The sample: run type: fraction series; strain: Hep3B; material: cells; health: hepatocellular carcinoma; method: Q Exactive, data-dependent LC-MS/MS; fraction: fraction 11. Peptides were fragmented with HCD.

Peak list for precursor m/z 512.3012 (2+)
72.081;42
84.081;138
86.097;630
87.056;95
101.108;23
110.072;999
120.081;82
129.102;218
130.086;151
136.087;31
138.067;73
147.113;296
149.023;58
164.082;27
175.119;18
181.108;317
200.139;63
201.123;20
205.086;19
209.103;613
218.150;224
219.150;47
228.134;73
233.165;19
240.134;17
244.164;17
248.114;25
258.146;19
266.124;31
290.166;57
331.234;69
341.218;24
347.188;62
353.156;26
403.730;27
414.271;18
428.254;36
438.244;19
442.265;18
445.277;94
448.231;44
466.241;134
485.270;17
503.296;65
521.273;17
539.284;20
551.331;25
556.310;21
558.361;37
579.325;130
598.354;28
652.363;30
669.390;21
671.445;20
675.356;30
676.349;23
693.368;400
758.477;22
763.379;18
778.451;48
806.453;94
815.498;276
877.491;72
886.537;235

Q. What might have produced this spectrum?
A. HAGSLLNLAK
Probability: 99%

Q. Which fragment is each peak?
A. {"147.113": "y1+ +K", "218.150": "y2+ +A", "331.234": "y3+ +L", "445.277": "y4+ +N", "558.361": "y5+ +L", "671.445": "y6+ +L", "758.477": "y7+ +S", "815.498": "y8+ +G", "886.537": "y9+ +A", "209.103": "b2+ +HA", "266.124": "b3+ +G", "353.156": "b4+ +S", "466.241": "b5+ +L", "579.325": "b6+ +L", "290.166": "b6++", "693.368": "b7+ +N", "347.188": "b7++", "806.453": "b8+ +L", "403.730": "b8++", "877.491": "b9+ +A", "129.102": "y1-H2O+", "130.086": "y1-NH3+", "200.139": "y2-H2O+", "201.123": "y2-NH3+", "428.254": "y4-NH3+", "248.114": "b3-H2O+", "448.231": "b5-H2O+", "675.356": "b7-H2O+", "181.108": "a2+", "438.244": "a5+", "551.331": "a6+", "503.296": "precursor-H2O++", "228.134": "int(LN)", "240.134": "int(GSL-H2O)", "258.146": "int(GSL)", "341.218": "int(LLN)", "84.081": "immonium K-NH3", "86.097": "immonium L/I", "87.056": "immonium N", "101.108": "immonium K", "110.072": "immonium H"}